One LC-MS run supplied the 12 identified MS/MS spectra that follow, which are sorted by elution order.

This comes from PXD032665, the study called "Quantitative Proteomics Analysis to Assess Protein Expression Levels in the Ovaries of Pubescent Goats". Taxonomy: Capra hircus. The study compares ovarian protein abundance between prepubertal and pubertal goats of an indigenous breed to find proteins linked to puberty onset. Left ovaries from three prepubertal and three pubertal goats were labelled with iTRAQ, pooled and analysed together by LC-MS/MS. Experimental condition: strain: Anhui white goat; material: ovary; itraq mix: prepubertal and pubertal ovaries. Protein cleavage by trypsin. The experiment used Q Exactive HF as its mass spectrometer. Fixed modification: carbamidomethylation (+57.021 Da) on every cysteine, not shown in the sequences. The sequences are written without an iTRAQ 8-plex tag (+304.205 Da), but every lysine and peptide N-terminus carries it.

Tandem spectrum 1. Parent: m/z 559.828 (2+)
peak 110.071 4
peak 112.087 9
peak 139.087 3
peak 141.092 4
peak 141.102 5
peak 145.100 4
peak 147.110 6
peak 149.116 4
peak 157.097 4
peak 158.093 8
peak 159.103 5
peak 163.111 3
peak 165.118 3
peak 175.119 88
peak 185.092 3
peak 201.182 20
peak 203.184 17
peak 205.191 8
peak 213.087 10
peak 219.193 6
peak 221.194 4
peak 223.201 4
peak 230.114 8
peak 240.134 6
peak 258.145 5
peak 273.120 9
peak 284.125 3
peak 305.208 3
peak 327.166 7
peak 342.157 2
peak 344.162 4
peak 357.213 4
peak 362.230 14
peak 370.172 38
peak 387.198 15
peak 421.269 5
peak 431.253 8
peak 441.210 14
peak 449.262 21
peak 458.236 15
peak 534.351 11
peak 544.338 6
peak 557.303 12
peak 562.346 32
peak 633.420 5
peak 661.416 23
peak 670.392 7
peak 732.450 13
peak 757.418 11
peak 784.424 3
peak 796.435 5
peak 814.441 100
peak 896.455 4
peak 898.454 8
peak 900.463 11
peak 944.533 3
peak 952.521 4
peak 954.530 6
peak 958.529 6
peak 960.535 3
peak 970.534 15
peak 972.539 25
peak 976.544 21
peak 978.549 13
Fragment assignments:
175.119	y1 +R
387.198	y3 +PD
458.236	y4 +A
557.303	y5 +V
670.392	y6 +L
757.418	y7 +S
362.230	b1 +G
449.262	b2 +S
562.346	b3 +L
661.416	b4 +V
732.450	b5 +A
944.533	b7 +PD
158.093	y1-NH3
273.120	y2-NH3
370.172	y3-NH3
441.210	y4-NH3
431.253	b2-H2O
544.338	b3-H2O
421.269	a2
534.351	a3
633.420	a4
185.092	internal PD-CO
213.087	internal PD
284.125	internal APD
112.087	imm R-NH3
Suggested sequence: GSLVAPDR
How sure: confident
Lower-ranked matches: none in contention
Formula: C41[13C]7H83N14[15N]O15
Bonds covered: 6 of 7

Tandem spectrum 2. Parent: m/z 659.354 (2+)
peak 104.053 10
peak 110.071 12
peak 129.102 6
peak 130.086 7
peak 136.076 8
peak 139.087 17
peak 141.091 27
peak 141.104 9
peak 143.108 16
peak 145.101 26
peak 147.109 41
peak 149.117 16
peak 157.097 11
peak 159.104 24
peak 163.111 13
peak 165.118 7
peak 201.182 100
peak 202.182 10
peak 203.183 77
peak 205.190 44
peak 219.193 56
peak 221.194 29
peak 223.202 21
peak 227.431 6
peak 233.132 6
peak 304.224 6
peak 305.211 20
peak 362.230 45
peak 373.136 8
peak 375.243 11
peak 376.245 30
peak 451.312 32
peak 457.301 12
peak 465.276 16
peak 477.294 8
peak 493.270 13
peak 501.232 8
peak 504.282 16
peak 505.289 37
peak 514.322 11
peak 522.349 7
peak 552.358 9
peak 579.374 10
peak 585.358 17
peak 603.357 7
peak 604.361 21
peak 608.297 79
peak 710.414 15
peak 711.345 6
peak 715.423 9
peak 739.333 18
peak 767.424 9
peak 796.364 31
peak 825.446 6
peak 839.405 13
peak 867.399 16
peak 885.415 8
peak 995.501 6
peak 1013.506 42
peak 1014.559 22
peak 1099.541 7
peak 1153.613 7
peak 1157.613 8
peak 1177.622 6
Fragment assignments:
451.312	y1 +K
522.349	y2 +A
579.374	y3 +G
710.414	y4 +M
825.446	y5 +D
362.230	b1 +G
493.270	b2 +M
608.297	b3 +D
739.333	b4 +M
796.364	b5 +G
867.399	b6 +A
465.276	a2
711.345	a4
839.405	a6
104.053	imm M
305.211	whole tag
Suggested sequence: GMDMGAK
How sure: confident
Lower-ranked matches: none in contention
Formula: C41[13C]14H96N14[15N]2O16S2
Bonds covered: 6 of 6

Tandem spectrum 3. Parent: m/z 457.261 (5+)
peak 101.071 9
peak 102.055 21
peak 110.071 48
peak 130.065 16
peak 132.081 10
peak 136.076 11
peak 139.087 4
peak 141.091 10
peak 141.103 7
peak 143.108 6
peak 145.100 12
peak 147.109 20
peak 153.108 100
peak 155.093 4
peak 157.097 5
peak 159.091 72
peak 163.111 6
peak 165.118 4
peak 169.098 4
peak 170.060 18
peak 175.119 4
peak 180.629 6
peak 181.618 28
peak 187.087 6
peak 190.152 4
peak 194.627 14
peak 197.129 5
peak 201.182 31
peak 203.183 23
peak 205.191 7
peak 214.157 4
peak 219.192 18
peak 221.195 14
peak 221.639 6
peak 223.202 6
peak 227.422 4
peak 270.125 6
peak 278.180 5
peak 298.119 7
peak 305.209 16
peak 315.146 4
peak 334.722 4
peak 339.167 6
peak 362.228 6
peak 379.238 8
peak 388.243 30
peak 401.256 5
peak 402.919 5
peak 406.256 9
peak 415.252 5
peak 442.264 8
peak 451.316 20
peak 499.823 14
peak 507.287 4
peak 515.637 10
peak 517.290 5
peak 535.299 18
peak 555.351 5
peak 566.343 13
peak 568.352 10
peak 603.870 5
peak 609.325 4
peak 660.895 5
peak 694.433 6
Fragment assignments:
451.316	y1 +K
566.343	y2 +D
499.823	y3²⁺ +K
568.352	y4²⁺ +H
379.238	y4³⁺
603.870	y5²⁺ +A
402.919	y5³⁺
660.895	y6²⁺ +N
406.256	b1 +T
535.299	b2 +E
517.290	b2-H2O
101.071	imm Q
102.055	imm E
110.071	imm H
159.091	imm W
305.209	whole tag
Suggested sequence: TEWQLNAHKDK
How sure: probable
Lower-ranked matches: none in contention
Formula: C81[13C]21H164N27[15N]3O28
Bonds covered: 8 of 10

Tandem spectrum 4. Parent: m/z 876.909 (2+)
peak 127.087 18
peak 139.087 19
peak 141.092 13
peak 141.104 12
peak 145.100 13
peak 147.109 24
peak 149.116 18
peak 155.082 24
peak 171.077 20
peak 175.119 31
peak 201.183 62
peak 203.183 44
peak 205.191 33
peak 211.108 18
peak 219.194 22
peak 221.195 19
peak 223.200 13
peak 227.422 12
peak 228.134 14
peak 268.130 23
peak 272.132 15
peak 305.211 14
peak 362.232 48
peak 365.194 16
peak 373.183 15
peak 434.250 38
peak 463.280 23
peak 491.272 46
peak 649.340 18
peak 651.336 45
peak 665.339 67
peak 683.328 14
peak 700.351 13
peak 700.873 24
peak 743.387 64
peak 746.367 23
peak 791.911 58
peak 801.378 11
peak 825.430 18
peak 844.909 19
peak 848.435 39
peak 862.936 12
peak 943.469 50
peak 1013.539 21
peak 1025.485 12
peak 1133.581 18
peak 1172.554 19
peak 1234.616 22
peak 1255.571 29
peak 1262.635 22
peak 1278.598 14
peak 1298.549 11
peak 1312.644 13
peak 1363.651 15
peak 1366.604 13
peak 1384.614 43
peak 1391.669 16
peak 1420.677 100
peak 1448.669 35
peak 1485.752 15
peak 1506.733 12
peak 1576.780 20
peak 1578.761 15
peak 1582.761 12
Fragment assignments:
175.119	y1 +R
700.351	y5
801.378	y6 +T
943.469	y8 +AA
1172.554	y10 +ND
434.250	b1 +E
272.132	y2-NH3
373.183	y3-NH3
683.328	y5-NH3
1255.571	y11-CH4SO
746.367	b4-CH4SO
Suggested sequence: EM(+15.99)NDAATFYTNR
How sure: probable
Lower-ranked matches: none in contention
Formula: C67[13C]7H113N20[15N]O26S
Bonds covered: 6 of 11

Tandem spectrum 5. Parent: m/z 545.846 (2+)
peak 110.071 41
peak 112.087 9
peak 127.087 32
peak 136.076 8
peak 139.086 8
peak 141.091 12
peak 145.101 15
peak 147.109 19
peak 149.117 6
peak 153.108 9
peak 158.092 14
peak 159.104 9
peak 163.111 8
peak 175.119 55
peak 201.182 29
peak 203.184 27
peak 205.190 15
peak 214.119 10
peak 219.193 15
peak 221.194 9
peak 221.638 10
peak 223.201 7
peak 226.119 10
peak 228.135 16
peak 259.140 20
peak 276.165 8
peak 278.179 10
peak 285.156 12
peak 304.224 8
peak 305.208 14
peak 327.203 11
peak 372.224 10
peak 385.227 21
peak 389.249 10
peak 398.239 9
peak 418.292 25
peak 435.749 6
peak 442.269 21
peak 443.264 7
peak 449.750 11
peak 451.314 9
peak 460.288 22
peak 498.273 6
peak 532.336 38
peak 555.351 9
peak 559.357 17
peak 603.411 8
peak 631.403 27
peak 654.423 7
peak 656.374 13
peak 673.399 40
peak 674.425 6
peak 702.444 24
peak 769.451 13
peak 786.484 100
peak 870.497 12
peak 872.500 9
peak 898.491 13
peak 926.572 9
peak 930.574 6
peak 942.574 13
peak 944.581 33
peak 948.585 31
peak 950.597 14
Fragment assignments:
175.119	y1 +R
276.165	y2 +T
389.249	y3 +L
460.288	y4 +A
559.357	y5 +V
673.399	y6 +N
418.292	b1 +L
532.336	b2 +N
631.403	b3 +V
702.444	b4 +A
158.092	y1-NH3
259.140	y2-NH3
372.224	y3-NH3
442.269	y4-H2O
443.264	y4-NH3
221.638	y4-H2O²⁺
656.374	y6-NH3
603.411	a3
285.156	internal NVA
398.239	internal NVAL
112.087	imm R-NH3
Suggested sequence: LNVALTR
How sure: probable
Lower-ranked matches: none in contention
Formula: C41[13C]7H87N14[15N]O13
Bonds covered: 6 of 6

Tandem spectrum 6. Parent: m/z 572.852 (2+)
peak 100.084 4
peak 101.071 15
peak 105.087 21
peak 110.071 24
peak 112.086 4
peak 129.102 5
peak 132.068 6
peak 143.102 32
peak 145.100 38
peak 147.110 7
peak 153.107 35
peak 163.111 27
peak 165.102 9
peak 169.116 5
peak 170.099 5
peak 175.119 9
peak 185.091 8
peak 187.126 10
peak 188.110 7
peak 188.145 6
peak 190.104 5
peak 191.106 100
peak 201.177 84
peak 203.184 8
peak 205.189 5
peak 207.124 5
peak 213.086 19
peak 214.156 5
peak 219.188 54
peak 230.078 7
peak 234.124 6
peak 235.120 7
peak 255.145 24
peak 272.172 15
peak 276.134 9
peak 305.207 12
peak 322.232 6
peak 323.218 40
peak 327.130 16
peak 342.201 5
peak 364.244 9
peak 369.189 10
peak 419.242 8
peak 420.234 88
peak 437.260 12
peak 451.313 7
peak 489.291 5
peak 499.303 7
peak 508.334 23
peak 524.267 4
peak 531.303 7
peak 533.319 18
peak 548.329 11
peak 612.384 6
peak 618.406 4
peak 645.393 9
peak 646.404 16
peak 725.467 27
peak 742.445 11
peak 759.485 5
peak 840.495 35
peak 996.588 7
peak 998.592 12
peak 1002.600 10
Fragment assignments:
175.119	y1 +R
272.172	y2 +P
499.303	y4 +LN
612.384	y5 +I
725.467	y6 +L
420.234	b1 +D
533.319	b2 +L
646.404	b3 +I
759.485	b4 +L
255.145	y2-NH3
369.189	y3-NH3
618.406	a3
112.086	imm R-NH3
Suggested sequence: DLILNPR
How sure: confident
Lower-ranked matches: none in contention
Formula: C44[13C]7H89N14[15N]O14
Bonds covered: 6 of 6

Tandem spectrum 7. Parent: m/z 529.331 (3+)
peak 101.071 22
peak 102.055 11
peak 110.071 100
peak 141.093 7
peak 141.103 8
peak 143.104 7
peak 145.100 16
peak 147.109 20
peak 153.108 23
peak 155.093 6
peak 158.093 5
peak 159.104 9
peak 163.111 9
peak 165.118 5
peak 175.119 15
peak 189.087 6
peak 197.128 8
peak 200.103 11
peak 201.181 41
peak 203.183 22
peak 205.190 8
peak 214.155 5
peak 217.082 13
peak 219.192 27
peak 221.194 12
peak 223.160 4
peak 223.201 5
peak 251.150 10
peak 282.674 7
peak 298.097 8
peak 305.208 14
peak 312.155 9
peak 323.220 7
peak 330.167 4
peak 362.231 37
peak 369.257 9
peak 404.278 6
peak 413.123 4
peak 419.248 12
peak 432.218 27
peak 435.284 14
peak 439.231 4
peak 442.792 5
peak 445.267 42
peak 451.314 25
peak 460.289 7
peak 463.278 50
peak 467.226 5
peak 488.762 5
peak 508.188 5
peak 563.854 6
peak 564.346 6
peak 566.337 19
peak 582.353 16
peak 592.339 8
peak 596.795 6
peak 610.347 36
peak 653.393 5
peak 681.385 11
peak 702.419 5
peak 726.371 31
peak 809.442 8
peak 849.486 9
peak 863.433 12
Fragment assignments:
175.119	y1 +R
460.289	y4 +ATL
702.419	y6 +LE
849.486	y7 +F
369.257	b1²⁺ +K
442.792	b2²⁺ +F
563.854	b4²⁺ +LE
158.093	y1-NH3
102.055	imm E
Suggested sequence: KFLEATLR
How sure: probable
Lower-ranked matches: none in contention
Formula: C59[13C]14H124N18[15N]2O18
Bonds covered: 4 of 7
Another precursor seems to contribute: GTFAQLSELHCDK [z=4] - b2 463.278, b3 610.347, b4 681.385, y3 726.371, b5 809.442, y4 863.433

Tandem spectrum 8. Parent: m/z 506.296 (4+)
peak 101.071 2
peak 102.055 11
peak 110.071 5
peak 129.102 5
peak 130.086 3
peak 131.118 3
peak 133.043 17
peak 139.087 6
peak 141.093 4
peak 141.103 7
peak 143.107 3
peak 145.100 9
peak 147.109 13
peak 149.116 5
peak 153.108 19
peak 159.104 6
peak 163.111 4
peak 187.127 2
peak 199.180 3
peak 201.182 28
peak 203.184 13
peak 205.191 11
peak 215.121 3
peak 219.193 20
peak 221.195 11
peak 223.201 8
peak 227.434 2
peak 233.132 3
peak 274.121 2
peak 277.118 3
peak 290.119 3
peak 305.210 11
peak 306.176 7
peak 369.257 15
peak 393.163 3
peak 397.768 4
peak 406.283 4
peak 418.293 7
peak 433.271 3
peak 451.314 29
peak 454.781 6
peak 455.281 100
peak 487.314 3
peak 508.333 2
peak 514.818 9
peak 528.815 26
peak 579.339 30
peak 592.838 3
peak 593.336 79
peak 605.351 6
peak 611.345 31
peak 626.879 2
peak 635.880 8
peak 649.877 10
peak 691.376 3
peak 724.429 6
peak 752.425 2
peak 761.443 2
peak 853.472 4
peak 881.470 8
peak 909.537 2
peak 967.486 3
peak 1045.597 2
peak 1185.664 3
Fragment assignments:
451.314	y1 +K
611.345	y2 +C
306.176	y2²⁺
724.429	y3 +L
369.257	b1²⁺ +K
397.768	b2²⁺ +G
455.281	b3²⁺ +D
528.815	b4²⁺ +F
1185.664	b5 +E
593.336	b5²⁺
649.877	b6²⁺ +L
274.121	internal LC
277.118	internal FE
102.055	imm E
133.043	imm C(cam)
305.210	whole tag
Suggested sequence: KGDFELLCK
How sure: probable
Lower-ranked matches: none in contention
Formula: C70[13C]21H152N21[15N]3O24S
Bonds covered: 8 of 8

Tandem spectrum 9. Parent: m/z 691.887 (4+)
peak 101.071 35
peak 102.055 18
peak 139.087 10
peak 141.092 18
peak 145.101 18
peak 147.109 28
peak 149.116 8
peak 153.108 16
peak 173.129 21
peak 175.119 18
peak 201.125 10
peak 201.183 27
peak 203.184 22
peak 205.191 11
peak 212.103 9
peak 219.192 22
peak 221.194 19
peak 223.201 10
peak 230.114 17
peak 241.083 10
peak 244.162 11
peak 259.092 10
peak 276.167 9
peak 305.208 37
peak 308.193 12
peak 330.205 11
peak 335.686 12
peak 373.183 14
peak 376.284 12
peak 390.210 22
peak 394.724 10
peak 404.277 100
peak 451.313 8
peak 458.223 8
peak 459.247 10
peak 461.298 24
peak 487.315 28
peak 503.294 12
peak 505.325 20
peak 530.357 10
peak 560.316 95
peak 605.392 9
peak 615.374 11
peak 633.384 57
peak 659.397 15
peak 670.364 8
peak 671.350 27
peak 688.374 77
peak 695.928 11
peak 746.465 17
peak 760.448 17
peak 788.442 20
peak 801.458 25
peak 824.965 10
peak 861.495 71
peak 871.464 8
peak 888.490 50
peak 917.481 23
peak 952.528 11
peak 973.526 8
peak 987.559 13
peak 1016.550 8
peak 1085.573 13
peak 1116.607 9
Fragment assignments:
175.119	y1 +R
276.167	y2 +T
390.210	y3 +N
503.294	y4 +I
560.316	y5 +G
688.374	y6 +Q
801.458	y7 +L
888.490	y8 +S
987.559	y9 +V
1116.607	y10 +E
952.528	y14²⁺
404.277	b1 +V
505.325	b2 +T
633.384	b3 +Q
746.465	b4 +L
861.495	b5 +D
695.928	b7²⁺ +PK
760.448	b8²⁺ +E
824.965	b9²⁺ +E
373.183	y3-NH3
670.364	y6-H2O
671.350	y6-NH3
335.686	y6-H2O²⁺
871.464	y8-NH3
487.315	b2-H2O
615.374	b3-H2O
376.284	a1
605.392	a3
173.129	internal SL-CO
201.125	internal SL
212.103	internal TQ-H2O
230.114	internal TQ
241.083	internal EE-H2O
259.092	internal EE
458.223	internal TQLD
530.357	internal PK
788.442	internal PKEE
1016.550	internal PKEEEV
101.071	imm Q
102.055	imm E
Suggested sequence: VTQLDPKEEEVSLQGINTR
How sure: confident
Lower-ranked matches: none in contention
Formula: C105[13C]14H202N32[15N]2O40
Bonds covered: 17 of 18

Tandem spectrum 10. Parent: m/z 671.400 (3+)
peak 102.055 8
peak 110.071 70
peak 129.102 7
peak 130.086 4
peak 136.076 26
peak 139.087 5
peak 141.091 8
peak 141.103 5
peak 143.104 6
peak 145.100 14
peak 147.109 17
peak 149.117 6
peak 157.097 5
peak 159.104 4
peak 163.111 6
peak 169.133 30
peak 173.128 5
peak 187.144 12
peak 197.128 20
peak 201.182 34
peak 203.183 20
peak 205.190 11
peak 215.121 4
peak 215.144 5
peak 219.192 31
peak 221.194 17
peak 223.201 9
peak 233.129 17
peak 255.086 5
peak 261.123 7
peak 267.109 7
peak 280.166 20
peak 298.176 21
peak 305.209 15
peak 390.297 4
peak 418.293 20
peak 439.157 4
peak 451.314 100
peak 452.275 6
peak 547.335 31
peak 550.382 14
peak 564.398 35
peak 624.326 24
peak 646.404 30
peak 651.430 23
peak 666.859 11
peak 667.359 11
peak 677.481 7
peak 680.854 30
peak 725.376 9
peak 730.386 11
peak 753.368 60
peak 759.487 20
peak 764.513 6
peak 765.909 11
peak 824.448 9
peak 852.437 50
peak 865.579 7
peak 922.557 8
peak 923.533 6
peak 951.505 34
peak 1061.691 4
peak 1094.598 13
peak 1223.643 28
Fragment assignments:
451.314	y1 +K
550.382	y2 +V
651.430	y3 +T
764.513	y4 +I
1061.691	y7 +PVT
452.275	b1 +F
624.326	b3 +GD
753.368	b4 +E
852.437	b5 +V
951.505	b6 +V
725.376	a4
280.166	internal PVT-H2O
298.176	internal PVT
102.055	imm E
305.209	whole tag
Suggested sequence: FGDEVVPVTITVK
How sure: confident
Lower-ranked matches: none in contention
Formula: C79[13C]14H154N20[15N]2O26
Bonds covered: 9 of 12
Another precursor seems to contribute: IEVLYGDEHVAQSPYILK [z=4] - b2 547.335, y2 564.398, b3 646.404, y3 677.481, b4 759.487, b7 1094.598, b8 1223.643

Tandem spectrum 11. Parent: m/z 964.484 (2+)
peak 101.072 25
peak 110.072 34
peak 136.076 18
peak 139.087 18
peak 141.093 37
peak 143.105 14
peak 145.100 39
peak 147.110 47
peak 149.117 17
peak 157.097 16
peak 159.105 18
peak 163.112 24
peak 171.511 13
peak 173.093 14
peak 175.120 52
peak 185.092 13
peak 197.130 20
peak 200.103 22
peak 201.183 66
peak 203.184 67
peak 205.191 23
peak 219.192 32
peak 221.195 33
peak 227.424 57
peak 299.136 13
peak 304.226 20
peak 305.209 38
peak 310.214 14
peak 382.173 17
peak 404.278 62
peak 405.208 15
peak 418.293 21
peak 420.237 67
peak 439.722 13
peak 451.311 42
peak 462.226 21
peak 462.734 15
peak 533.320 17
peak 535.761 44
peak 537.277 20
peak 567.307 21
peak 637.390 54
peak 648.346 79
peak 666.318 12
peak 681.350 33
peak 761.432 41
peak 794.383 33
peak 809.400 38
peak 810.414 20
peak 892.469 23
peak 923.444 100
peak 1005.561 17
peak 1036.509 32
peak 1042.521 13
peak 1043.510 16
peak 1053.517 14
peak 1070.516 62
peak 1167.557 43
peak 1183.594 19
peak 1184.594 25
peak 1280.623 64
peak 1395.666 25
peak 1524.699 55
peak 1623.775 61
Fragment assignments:
175.120	y1 +R
537.277	y4 +SQF
666.318	y5 +E
794.383	y6 +Q
1036.509	y8 +LE
1167.557	y9 +M
1280.623	y10 +L
1395.666	y11 +D
1524.699	y12 +E
404.278	b1 +V
533.320	b2 +E
648.346	b3 +D
761.432	b4 +L
892.469	b5 +M
1005.561	b6 +L
101.072	imm Q
Suggested sequence: VEDLMLEQESQFR
How sure: confident
Lower-ranked matches: none in contention
Formula: C76[13C]7H134N21[15N]O28S
Bonds covered: 10 of 12

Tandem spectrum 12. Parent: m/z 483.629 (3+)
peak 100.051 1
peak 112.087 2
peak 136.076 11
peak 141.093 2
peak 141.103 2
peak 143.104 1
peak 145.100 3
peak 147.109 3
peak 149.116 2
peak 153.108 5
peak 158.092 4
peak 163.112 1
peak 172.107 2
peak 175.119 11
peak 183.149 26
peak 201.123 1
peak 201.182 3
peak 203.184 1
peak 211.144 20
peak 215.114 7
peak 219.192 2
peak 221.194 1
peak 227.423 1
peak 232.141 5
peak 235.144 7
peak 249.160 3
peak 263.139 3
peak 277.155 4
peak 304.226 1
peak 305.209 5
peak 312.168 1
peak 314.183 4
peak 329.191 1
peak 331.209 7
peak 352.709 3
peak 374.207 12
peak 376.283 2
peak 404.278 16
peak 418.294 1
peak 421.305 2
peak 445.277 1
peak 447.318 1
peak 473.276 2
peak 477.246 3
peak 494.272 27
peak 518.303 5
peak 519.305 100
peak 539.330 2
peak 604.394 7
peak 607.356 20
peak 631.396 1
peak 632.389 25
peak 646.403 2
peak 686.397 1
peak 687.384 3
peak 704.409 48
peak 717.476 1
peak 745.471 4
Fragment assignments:
175.119	y1 +R
232.141	y2 +G
331.209	y3 +V
494.272	y4 +Y
607.356	y5 +L
704.409	y6 +P
352.709	y6²⁺
404.278	b1 +V
519.305	b2 +D
632.389	b3 +L
745.471	b4 +L
158.092	y1-NH3
215.114	y2-NH3
314.183	y3-NH3
477.246	y4-NH3
687.384	y6-NH3
376.283	a1
604.394	a3
717.476	a4
183.149	internal LP-CO
211.144	internal LP
235.144	internal YV-CO
249.160	internal LY-CO
263.139	internal YV
277.155	internal LY
374.207	internal PLY
473.276	internal PLYV
112.087	imm R-NH3
136.076	imm Y
Suggested sequence: VDLLPLYVGR
How sure: confident
Lower-ranked matches: none in contention
Formula: C61[13C]7H113N16[15N]O17
Bonds covered: 9 of 9